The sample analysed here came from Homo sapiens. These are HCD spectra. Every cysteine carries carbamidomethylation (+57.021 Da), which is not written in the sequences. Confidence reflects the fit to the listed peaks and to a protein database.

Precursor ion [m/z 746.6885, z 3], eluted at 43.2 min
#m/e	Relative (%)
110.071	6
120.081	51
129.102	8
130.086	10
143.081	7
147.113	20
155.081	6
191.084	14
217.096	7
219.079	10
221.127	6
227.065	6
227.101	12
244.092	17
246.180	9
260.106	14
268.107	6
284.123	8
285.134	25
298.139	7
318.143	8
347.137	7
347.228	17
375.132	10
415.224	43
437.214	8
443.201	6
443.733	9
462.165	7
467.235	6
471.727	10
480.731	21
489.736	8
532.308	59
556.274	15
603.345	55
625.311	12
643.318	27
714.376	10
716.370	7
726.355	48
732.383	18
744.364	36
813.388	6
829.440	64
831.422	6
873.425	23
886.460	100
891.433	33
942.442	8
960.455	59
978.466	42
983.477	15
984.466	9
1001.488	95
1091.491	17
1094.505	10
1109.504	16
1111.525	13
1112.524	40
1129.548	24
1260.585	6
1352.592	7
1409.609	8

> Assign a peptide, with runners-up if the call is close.
FHGTSLTFSMQDGPEAGQTVK
How sure: confident, 99%

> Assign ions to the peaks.
110.071: Imm-H, 120.081: Imm-F, 129.102: y1-H2O+, 130.086: y1-NH3+, 147.113: y1+, 155.081: internal GP, 191.084: internal SM-CO, 219.079: internal SM, 227.101: internal PE, 244.092: internal QD, 246.180: y2+, 260.106: internal MQ, 284.123: internal GPE, 285.134: b2+, 298.139: internal PEA, 347.137: internal SMQ, 347.228: y3+, 375.132: internal MQD, 415.224: y8++, 437.214: b8-H2O++, 443.201: b4+, 443.733: y9++, 462.165: internal SMQD, 480.731: b9-H2O++, 489.736: b9++, 532.308: y5+, 556.274: y11-H2O++, 603.345: y6+, 625.311: b6-H2O+, 643.318: b6+, 714.376: y7-H2O+, 716.370: a7+, 726.355: b7-H2O+, 732.383: y7+, 744.364: b7+, 829.440: y8+, 873.425: b8-H2O+, 886.460: y9+, 891.433: b8+, 960.455: b9-H2O+, 978.466: b9+, 983.477: y10-H2O+, 984.466: y10-NH3+, 1001.488: y10+, 1091.491: b10-H2O+, 1109.504: b10+, 1111.525: y11-H2O+, 1112.524: y11-NH3+, 1129.548: y11+, 1260.585: y12+, 1352.592: b12+, 1409.609: b13+